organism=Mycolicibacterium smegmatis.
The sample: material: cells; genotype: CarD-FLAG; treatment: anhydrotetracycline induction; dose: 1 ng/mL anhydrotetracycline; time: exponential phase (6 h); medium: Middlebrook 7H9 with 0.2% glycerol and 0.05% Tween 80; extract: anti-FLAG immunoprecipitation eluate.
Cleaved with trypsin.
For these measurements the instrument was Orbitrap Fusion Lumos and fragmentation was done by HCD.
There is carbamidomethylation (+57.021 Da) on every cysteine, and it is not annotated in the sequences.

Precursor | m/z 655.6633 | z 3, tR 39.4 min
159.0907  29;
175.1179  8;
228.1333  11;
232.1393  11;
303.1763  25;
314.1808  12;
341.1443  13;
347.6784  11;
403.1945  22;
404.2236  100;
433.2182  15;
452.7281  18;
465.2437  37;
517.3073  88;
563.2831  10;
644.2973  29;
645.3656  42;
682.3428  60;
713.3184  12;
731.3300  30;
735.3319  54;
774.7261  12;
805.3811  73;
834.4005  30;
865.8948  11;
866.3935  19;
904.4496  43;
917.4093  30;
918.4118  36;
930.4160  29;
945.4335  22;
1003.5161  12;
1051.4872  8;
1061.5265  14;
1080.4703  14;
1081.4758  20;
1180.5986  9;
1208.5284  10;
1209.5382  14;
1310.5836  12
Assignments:
- y5, 563.2831
- y7, 735.3319
- y8, 834.4005
- y10, 1061.5265
- b4, 465.2437
- b7, 805.3811
- b7++, 403.1945
- b8, 904.4496
- b8++, 452.7281
- b9, 1003.5161
- y9-NH3, 945.4335
- internal PDQ, 341.1443
Possible identities: {"HVEVPDQVVQVGDDAMVK": 0.90}
Modifications: none | Molecular formula: C84H137N23O29S | Calculated monoisotopic mass: 1963.9673 Da | Precursor mass error: +0.4 ppm | Matched intensity: 33% | Bonds covered: 7 of 17 | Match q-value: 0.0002 | Protein match: Small ribosomal subunit protein bS1 (rpsA, A0QYY6)
Likely co-fragmented peptide: SRAEAESWYQTKYEELQITAGR, charge 4, m/z 654.82; its peaks: y1 175.1179, y2 232.1393, y3 303.1763, y4 404.2236, y5 517.3073, b6 644.2973, y6 645.3656, b7 731.3300, b8 917.4093, b9 1080.4703, b10 1208.5284